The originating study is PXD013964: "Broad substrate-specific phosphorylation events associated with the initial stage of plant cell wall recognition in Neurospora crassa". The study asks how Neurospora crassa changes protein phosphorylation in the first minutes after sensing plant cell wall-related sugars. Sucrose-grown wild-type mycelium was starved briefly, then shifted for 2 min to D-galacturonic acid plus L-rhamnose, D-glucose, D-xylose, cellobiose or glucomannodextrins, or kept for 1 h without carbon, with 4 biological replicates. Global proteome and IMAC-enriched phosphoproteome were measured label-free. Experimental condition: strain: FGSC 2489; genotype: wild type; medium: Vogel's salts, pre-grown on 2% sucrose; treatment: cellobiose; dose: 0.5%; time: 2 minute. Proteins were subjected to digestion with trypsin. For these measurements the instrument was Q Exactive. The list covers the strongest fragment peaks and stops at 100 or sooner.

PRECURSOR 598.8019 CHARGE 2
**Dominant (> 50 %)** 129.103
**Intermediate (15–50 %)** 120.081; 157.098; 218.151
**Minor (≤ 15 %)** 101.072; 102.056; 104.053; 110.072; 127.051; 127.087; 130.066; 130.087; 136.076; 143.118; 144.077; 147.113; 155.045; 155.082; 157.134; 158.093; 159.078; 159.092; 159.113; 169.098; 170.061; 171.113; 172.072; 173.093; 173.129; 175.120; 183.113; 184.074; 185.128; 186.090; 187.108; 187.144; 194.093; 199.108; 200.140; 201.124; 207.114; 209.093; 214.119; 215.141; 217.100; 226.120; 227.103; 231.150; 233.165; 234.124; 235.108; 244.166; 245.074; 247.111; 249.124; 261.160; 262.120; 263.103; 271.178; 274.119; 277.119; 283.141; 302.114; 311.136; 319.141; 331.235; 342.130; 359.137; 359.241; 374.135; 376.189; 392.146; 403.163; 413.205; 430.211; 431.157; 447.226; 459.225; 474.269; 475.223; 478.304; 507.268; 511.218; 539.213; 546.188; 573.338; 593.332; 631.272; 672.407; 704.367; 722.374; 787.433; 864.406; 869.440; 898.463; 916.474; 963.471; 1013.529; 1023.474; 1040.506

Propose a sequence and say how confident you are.
GVGNFEDFLAK
Probability correct: 99%

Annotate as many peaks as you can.
y_1: 147.113
y_2: 218.151
y_3: 331.235
y_4: 478.304
y_5: 593.332
y_6: 722.374
y_7: 869.440
y_9: 1040.506
b_2: 157.098
b_3: 214.119
y_1-NH3: 130.087
y_2-H2O: 200.140
y_2-NH3: 201.124
y_6-H2O: 704.367
y_9-NH3: 1023.474
b_4-NH3: 311.136
a_2: 129.103
int GN-CO: 144.077
int LA-CO: 157.134
int GN: 172.072
int LA: 185.128
int FL-CO: 233.165
int NF-CO: 234.124
int DF-CO: 235.108
int FE-CO: 249.124
int FL: 261.160
int NF: 262.120
int DF: 263.103
int FE: 277.119
int GNF: 319.141
int FED-H2O: 374.135
int DFL: 376.189
int FED: 392.146
int DFLA: 447.226
int FEDF: 539.213
E immonium: 102.056
F immonium: 120.081

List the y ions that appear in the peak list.
y1, y2, y3, y4, y5, y6, y7 and y9.

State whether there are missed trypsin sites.
None were missed.

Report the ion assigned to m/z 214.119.
The signal at m/z 214.119 corresponds to b_3, namely the first 3 residues (GVG), charge 1+.